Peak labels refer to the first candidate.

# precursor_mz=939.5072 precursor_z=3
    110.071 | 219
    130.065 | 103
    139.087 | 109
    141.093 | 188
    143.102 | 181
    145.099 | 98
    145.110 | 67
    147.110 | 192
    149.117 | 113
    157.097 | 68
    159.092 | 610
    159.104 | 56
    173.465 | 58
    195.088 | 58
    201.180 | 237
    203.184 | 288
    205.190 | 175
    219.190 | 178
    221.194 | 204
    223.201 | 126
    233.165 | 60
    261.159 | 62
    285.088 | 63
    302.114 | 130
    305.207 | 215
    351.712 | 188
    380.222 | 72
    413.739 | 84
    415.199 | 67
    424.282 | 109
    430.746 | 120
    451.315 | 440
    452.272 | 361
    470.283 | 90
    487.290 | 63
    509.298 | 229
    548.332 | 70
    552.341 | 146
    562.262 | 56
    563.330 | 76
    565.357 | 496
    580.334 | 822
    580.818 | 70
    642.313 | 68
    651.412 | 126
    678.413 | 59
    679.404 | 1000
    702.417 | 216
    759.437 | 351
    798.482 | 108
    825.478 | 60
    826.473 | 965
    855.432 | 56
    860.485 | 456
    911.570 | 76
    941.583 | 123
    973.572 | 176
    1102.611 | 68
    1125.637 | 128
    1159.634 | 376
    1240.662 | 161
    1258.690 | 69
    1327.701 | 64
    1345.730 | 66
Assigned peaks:
451.315 → y1+ +K[+304.2054]
565.357 → y2+ +N
702.417 → y3+ +H
351.712 → y3++
759.437 → y4+ +G
380.222 → y4++
860.485 → y5+ +T
430.746 → y5++
973.572 → y6+ +I
487.290 → y6++
1102.611 → y7+ +E
1159.634 → y8+ +G
1258.690 → y9+ +V
1345.730 → y10+ +S
509.298 → b2+ +[+304.2054]-FG
580.334 → b3+ +A
679.404 → b4+ +V
826.473 → b5+ +F
1125.637 → b7+ +LW
1240.662 → b8+ +D
1327.701 → b9+ +S
548.332 → y2-NH3+
424.282 → a1+
552.341 → a3+
651.412 → a4+
798.482 → a5+
157.097 → internal VG
195.088 → internal GH
233.165 → internal FL-CO
261.159 → internal FL
302.114 → internal WD
415.199 → internal LWD
562.262 → internal FLWD
110.071 → imm. H
159.092 → imm. W
Leading candidate: [+304.2054]-FGAVFLWDSGSSVGEITGHNK[+304.2054]
Chance of being right: 90%
Could also be: none in contention
Modified residues: an iTRAQ 8-plex tag on the N-terminus and an iTRAQ 8-plex tag on K21 | Chemical formula: C114[13C]14H194N32[15N]2O37 | Matched intensity: 69% | Backbone bonds with an ion: 17 of 20 | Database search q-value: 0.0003 | Observed mass: 2815.500 Da | Residues whose order the peaks leave open: F1-G2, L6-W7, G10-S11

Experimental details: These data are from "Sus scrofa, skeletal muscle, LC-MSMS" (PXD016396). Organism: Sus scrofa domesticus. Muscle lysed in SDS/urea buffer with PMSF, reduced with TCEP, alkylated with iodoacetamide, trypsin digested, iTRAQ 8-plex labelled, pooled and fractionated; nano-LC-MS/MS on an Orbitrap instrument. Enzymatic digestion was performed using trypsin. Acquisition details: instrument Orbitrap Fusion, fragmentation HCD.